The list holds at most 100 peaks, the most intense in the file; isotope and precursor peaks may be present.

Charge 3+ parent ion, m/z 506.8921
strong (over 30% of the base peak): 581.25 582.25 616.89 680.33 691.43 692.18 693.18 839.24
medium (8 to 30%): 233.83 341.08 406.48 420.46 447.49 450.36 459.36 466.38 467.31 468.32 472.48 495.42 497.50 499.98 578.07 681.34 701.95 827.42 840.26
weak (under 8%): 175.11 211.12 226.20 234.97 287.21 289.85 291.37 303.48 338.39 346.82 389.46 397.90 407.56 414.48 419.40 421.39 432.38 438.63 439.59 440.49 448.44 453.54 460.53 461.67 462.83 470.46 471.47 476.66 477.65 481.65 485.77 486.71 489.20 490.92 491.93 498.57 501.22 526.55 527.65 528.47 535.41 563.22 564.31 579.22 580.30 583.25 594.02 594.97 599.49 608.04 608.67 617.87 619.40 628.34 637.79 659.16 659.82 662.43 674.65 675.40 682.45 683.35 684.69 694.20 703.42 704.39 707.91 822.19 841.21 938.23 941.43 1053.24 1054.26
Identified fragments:
ion	m/z
y1+ +R	175.11
y3+ +YK	466.38
y3++	233.83
y4+ +D	581.25
y5+ +V	680.33
y5++	341.08
y6+ +F	827.42
y7+ +N	941.43
y9++ +YQ	616.89
y10++ +C[Methylthio]	691.43
b4+	578.07
b5+ +N	692.18
b6+ +F	839.24
b6++	420.46
b7+ +V	938.23
y4-H2O+	563.22
b4+ isotope	579.22
y4+ isotope	582.25
y5+ isotope	681.34
b5+ isotope	693.18
b6+ isotope	840.26
Candidates:
1) HC[Methylthio]YQNFVDYKR, probability 0.99
Chemical formula: C67H95N19O18S2
Calculated monoisotopic mass: 1517.6544 Da
From protein: Cytochrome c oxidase subunit (BEMITA_LOCUS4283, A0A9P0A614)
Protein's organism: Bemisia tabaci
Observed mass: 1517.654 Da
Order not fixed by the main ion series: Y3-Q4, Y9-K10

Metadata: Species of origin: Bemisia tabaci. Sample details: material: whole adult insects; medium: cotton seedlings. enzyme=trypsin. The mass spectrometer used for acquisition was LTQ Orbitrap Velos. Fragments were measured at unit resolution, so match them within 0.5 m/z.